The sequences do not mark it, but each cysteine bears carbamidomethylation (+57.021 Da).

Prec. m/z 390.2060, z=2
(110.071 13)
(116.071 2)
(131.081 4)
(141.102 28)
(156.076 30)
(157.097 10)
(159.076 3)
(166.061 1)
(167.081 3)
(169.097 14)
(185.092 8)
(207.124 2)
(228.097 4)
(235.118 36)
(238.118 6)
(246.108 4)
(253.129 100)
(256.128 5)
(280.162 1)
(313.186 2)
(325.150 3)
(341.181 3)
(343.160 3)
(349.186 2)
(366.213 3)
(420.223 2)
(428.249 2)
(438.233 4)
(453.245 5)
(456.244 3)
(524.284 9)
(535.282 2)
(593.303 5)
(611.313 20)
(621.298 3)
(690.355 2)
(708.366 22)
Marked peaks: 110.071 [immonium H], 131.081 [int. SA-28], 141.102 [a2], 156.076 [y1], 157.097 [int. PS-28], 159.076 [int. SA], 167.081 [int. PS-18], 169.097 [b2], 185.092 [int. PS], 228.097 [int. SAS-18], 235.118 [y2-18], 238.118 [b3-18], 246.108 [int. SAS], 253.129 [y2], 256.128 [b3], 343.160 [int. PSAS], 366.213 [y3], 453.245 [y4], 456.244 [int. PSASL], 524.284 [y5], 593.303 [y6-18], 611.313 [y6], 690.355 [y7-18], 708.366 [y7]
Sequences that fit:
#1 APSASLPH 99%
Molecular formula: C34H54N10O11
Calculated monoisotopic mass: 778.3974 Da
Share of listed intensity explained: 92%
Peptide ends: one end was not made by the enzyme
Order not fixed by the main ion series: none

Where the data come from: Organisms in this study: Spodoptera frugiperda and Trichoplusia ni. enzyme=trypsin. The peak lists were processed by MaxQuant, which moves fragments of known charge to their 1+ m/z.